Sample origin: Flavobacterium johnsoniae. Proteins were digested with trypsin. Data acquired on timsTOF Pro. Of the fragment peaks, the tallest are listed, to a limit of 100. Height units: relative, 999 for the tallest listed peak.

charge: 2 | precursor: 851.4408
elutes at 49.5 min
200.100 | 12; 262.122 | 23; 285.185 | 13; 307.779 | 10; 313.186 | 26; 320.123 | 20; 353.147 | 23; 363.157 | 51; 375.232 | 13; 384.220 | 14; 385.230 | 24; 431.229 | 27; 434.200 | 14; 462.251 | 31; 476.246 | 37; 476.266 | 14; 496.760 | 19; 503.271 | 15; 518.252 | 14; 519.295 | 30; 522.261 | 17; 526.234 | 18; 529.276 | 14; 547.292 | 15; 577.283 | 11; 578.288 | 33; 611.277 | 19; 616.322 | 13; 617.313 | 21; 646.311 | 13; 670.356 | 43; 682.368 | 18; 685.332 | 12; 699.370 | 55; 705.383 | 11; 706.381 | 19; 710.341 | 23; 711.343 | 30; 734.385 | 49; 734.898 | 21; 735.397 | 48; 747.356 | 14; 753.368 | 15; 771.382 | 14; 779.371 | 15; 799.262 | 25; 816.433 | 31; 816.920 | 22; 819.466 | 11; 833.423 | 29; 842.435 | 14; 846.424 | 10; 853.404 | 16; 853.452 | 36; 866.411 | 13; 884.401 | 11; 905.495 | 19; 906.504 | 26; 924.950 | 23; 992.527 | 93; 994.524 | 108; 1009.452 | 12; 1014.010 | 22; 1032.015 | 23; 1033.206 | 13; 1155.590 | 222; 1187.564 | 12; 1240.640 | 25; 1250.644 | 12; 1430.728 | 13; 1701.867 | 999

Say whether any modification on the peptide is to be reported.
No, none.

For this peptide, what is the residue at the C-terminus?
K, that is, lysine.

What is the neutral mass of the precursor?
The value is 1700.867 Da, the product of (m/z − 1.00728) and 2.

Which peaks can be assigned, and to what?
p at 1701.867, y10 at 1155.590, y9 at 992.527, y14++ at 734.385, y12++ at 670.356, y10++ at 578.288, y4 at 462.251, int. AGAL at 313.186, b12 at 1240.640, b7 at 710.341, y9++ at 496.760, y8 at 905.495, b6 at 547.292, b8-H2O at 779.371, p-H2O++ at 842.435, b6-H2O at 529.276, b5 at 434.200, b9-H2O at 866.411, y11-H2O at 1250.644, y5 at 577.283, y6 at 705.383, b9 at 884.401

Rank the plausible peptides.
AYAGALYSSIKDSEVK (99%)

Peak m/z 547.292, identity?
The peak at m/z 547.292 is assigned to b6, which represents the first 6 residues (AYAGAL), charge 1+.

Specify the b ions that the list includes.
b5, b6, b7, b9 and b12.